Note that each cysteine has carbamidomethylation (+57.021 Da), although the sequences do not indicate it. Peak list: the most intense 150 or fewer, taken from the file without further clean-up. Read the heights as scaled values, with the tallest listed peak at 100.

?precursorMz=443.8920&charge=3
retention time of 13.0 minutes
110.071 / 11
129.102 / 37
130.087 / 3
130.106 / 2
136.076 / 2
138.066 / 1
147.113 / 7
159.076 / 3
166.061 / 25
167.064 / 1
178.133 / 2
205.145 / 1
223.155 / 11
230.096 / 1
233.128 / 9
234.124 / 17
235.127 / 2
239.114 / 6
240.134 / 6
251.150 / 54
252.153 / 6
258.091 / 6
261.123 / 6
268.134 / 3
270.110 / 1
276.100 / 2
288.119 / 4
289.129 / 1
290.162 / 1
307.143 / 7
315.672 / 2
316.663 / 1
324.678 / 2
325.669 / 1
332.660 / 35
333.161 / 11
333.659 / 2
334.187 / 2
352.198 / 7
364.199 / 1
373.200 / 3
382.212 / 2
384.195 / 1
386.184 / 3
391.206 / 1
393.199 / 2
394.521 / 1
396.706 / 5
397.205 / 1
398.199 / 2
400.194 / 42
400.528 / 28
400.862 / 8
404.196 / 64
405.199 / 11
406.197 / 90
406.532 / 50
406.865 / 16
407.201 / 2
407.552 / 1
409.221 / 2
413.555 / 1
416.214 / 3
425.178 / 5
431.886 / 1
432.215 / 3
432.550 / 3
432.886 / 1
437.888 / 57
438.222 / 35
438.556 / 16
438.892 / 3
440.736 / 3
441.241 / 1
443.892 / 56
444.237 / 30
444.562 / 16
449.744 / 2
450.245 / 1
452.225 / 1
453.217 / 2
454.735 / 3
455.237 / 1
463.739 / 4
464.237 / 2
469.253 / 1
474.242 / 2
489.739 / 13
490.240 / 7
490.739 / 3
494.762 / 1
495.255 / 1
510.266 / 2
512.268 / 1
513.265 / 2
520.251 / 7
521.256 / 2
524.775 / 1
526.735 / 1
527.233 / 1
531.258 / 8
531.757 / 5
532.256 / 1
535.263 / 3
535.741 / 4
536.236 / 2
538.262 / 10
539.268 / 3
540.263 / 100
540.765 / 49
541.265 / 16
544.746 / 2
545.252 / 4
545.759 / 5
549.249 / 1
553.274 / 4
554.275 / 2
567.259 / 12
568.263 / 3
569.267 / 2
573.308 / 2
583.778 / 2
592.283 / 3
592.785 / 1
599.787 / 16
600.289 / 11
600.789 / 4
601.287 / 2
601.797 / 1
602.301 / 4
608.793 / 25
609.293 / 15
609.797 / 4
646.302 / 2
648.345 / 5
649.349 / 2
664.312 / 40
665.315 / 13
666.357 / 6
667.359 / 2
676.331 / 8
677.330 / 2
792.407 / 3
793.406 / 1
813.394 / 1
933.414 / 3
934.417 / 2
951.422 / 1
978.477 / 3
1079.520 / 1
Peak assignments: 147.113 y1 +K | 307.143 y2 +C | 404.196 y3 +P | 567.259 y4 +Y | 664.312 y5 +P | 332.660 y5²⁺ | 792.407 y6 +K | 396.706 y6²⁺ | 978.477 y8 +GE | 489.739 y8²⁺ | 1079.520 y9 +T | 540.263 y9²⁺ | 608.793 y10²⁺ +H | 406.197 y10³⁺ | 251.150 b2 +IH | 352.198 b3 +T | 409.221 b4 +G | 538.262 b5 +E | 666.357 b6 +K | 382.212 b7²⁺ +P | 463.739 b8²⁺ +Y | 512.268 b9²⁺ +P | 592.283 b10²⁺ +C | 129.102 y1-H2O | 130.087 y1-NH3 | 386.184 y3-H2O | 549.249 y4-H2O | 452.225 y7-H2O²⁺ | 531.258 y9-H2O²⁺ | 599.787 y10-H2O²⁺ | 334.187 b3-H2O | 391.206 b4-H2O | 520.251 b5-H2O | 648.345 b6-H2O | 324.678 b6-H2O²⁺ | 373.200 b7-H2O²⁺ | 454.735 b8-H2O²⁺ | 223.155 a2 | 510.266 a5 | 437.888 precursor-H2O³⁺ | 443.892 precursor³⁺ | 159.076 internal TG | 230.096 internal PC-CO | 233.128 internal PY-CO | 239.114 internal HT | 258.091 internal PC | 261.123 internal PY | 270.110 internal TGE-H2O | 288.119 internal TGE | 416.214 internal TGEK | 425.178 internal HTGE | 110.071 imm. H | 136.076 imm. Y | 130.106 y1-H2O 13C | 252.153 b2 13C | 333.161 y5²⁺ 13C | 333.659 y5²⁺ 13C2 | 397.205 y6²⁺ 13C | 405.199 y3 13C | 406.532 y10³⁺ 13C | 406.865 y10³⁺ 13C2 | 407.201 y10³⁺ 13C3 | 438.222 precursor-H2O³⁺ 13C | 438.556 precursor-H2O³⁺ 13C2 | 438.892 precursor-H2O³⁺ 13C3 | 455.237 b8-H2O²⁺ 13C | 464.237 b8²⁺ 13C | 490.240 y8²⁺ 13C | 490.739 y8²⁺ 13C2 | 521.256 b5-H2O 13C | 531.757 y9-H2O²⁺ 13C | 532.256 y9-H2O²⁺ 13C2 | 539.268 b5 13C | 540.765 y9²⁺ 13C | 541.265 y9²⁺ 13C2 | 568.263 y4 13C | 569.267 y4 13C2 | 592.785 b10²⁺ 13C | 600.289 y10-H2O²⁺ 13C | 600.789 y10-H2O²⁺ 13C2 | 601.287 y10-H2O²⁺ 13C3 | 609.293 y10²⁺ 13C | 609.797 y10²⁺ 13C2 | 649.349 b6-H2O 13C | 665.315 y5 13C | 667.359 b6 13C | 793.406 y6 13C
What it could be:
1. IHTGEKPYPCK (0.99)
Modifications: only the fixed ones
Share of listed intensity explained: 79%
Bond coverage: 10 of 10
Measured neutral mass: 1328.654 Da

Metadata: Recorded for this sample: run type: standard. The experiment used HCD for fragmentation. No biological sample was used; the peptides were synthesised.